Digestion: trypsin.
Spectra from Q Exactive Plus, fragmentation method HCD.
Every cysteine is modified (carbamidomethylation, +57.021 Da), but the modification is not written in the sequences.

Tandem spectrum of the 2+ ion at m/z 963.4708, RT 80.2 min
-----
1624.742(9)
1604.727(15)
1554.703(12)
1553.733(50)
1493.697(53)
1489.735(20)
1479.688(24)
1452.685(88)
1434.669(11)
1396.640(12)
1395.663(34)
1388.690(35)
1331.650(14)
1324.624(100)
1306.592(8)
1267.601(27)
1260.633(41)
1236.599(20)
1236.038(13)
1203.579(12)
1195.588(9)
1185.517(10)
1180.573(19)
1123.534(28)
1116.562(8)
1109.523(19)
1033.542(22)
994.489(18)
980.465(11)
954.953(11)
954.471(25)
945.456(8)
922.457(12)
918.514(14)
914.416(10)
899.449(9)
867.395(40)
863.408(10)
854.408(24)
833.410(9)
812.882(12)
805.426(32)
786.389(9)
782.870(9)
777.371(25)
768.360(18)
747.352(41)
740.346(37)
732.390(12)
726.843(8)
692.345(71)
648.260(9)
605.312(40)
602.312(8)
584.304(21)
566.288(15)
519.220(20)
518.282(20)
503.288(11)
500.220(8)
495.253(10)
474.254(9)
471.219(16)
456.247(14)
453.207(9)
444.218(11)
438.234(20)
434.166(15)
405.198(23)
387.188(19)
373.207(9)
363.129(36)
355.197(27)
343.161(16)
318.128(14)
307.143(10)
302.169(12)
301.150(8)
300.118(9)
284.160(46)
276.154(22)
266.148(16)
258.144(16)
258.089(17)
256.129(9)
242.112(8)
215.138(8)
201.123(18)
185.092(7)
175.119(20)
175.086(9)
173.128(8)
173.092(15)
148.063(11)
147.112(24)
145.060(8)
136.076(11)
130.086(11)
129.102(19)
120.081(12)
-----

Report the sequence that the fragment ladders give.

For the precursor at m/z 963.4708 in charge state 2+, the neutral mass is 1924.927 Da.

y-ion series, C-terminus onward, starting at 19.018 (water plus a proton):
y1 147.112: +128.094 = K
y2 276.154: +129.042 = E
y3 405.198: +129.044 = E
y4 518.282: +113.084 = L/I
y5 605.312: +87.030 = S
y6 692.345: +87.033 = S
y7 805.426: +113.081 = L/I
y8 918.514: +113.088 = L/I
y9 1033.542: +115.028 = D
y10 1180.573: +147.031 = M(+15.99)
y11 1267.601: +87.028 = S
y12 1324.624: +57.023 = G
y13 1395.663: +71.039 = A
y14 1452.685: +57.022 = G
y15 1553.733: +101.048 = T
Beyond the last y ion, up to the whole peptide (MH+): 372.20 = a stretch that the mass alone does not identify

b series, reading in from the N-terminus, initial value a proton (1.007):
b2 201.123: +200.116 = possibly L/I + S, or T + V (order not shown)
b3 302.169: +101.046 = T
b4 373.207: +71.038 = A
b5 474.254: +101.047 = T
b 602.312: +128.058 = possibly Q, or A + G (order not shown)

Result: <gap 200.116>TATGAGSM(+15.99)DLLSSLEEK, incomplete where a mass is shown. Any L could be I.

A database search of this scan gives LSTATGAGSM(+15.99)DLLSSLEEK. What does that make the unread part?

The gap of 200.116 is LS, calculated 200.116.
Its calculated mass is 1924.930 Da, and the precursor gives 1924.927.

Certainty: 99%
Ion assignments: 129.102 is y1-H2O, 130.086 is y1-NH3, 145.060 is GS internal, 147.112 is y1, 173.092 is TA internal, 173.128 is a2, 201.123 is b2, 258.144 is y2-H2O, 276.154 is y2, 284.160 is b3-H2O, 301.150 is ATGA internal, 302.169 is b3, 355.197 is b4-H2O, 373.207 is b4, 387.188 is y3-H2O, 405.198 is y3, 456.247 is b5-H2O, 474.254 is b5, 518.282 is y4, 584.304 is b7-H2O, 602.312 is b7, 605.312 is y5, 692.345 is y6, 726.843 is y14++, 768.360 is y15-H2O++, 777.371 is y15++, 805.426 is y7, 812.882 is y16++, 854.408 is y17-H2O++, 863.408 is y17++, 918.514 is y8, 954.471 is precursor-H2O++, 954.953 is precursor-NH3++, 1033.542 is y9, 1180.573 is y10, 1260.633 is y12-CH4SO, 1267.601 is y11, 1324.624 is y12, 1388.690 is y14-CH4SO, 1395.663 is y13, 1434.669 is y14-H2O, 1452.685 is y14, 1489.735 is y15-CH4SO, 1553.733 is y15